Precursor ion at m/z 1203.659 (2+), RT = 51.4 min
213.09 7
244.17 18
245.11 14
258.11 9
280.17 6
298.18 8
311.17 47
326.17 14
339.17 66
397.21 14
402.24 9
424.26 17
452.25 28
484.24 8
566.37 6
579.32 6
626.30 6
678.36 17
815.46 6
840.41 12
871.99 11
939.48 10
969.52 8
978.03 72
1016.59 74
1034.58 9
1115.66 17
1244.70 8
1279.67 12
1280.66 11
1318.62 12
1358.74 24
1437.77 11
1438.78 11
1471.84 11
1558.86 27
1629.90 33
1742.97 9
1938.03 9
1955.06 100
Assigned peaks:
y4 402.24
y6 +FE 678.36
y9 +PKI 1016.59
y10 +V 1115.66
y11 +E 1244.70
y12 +N 1358.74
y13 +L 1471.84
y14 +S 1558.86
y15 +A 1629.90
y15²⁺ 815.46
y16 +I 1742.97
y16²⁺ 871.99
y18 +PD 1955.06
y18²⁺ 978.03
y19²⁺ +I 1034.58
b4 339.17
b5 +I 452.25
y18-NH3 1938.03
y18-NH3²⁺ 969.52
a4 311.17
a5 424.26
internal PD 213.09
internal IPD 326.17
internal PDIA 397.21
internal PDIAS 484.24
Sequence: [Gln->pyro-Glu]-QGAVIPDIASLNEVPKIFEGLGR (prob. 99%)
Mods: cyclisation to pyroglutamate on the N-terminus | Elemental formula: C109H176N28O33 | Calculated mass: 2405.2955 Da | Share of listed intensity explained: 81% | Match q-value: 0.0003

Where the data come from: The digestion used trypsin. Fragmentation by HCD; spectra measured on Orbitrap Fusion.